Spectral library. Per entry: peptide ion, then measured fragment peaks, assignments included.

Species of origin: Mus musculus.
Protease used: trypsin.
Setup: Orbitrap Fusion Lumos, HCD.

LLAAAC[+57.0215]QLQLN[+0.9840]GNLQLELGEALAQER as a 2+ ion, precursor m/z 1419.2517
175.119 306 y(1)
183.150 126
289.098 120 internal-C[+57.0215]Q
390.106 122
432.219 223 y(3)
503.259 329 y(4)
589.351 232
615.292 149
616.336 195 y(5)
618.220 161
672.296 137
687.380 355 y(6)
702.435 133
714.349 124
717.294 209
728.379 262 b(7)
816.426 144 y(7)
841.451 202 b(8)
856.432 119 y(8)-NH3
873.446 562 y(8)
900.379 124
969.511 186 b(9)
982.462 150
983.470 254
986.531 478 y(9)
1082.562 132
1098.511 135
1115.571 408 y(10)
1116.542 134
1132.560 187
1137.058 319
1137.581 421
1187.561 121
1188.090 186
1212.569 123
1228.640 358 y(11)
1334.178 135
1348.654 128
1349.653 201
1356.718 298 y(12)
1357.697 220
1401.706 190
1410.180 478
1469.781 216 y(13)
1556.735 145
1557.724 242
1558.667 127
1583.800 202
1640.853 482 y(15)
1720.800 240
1721.833 126
1738.891 142 y(16)-NH3
1754.880 339
1755.884 999 y(16)
1833.873 145
1834.927 141 b(17)-NH3
1851.963 118 b(17)
1867.941 165
1868.951 590 y(17)
1965.913 236
1966.940 230
1980.004 196 y(18)-NH3
1995.941 159
1997.061 446 y(18)
Match probability: 0.98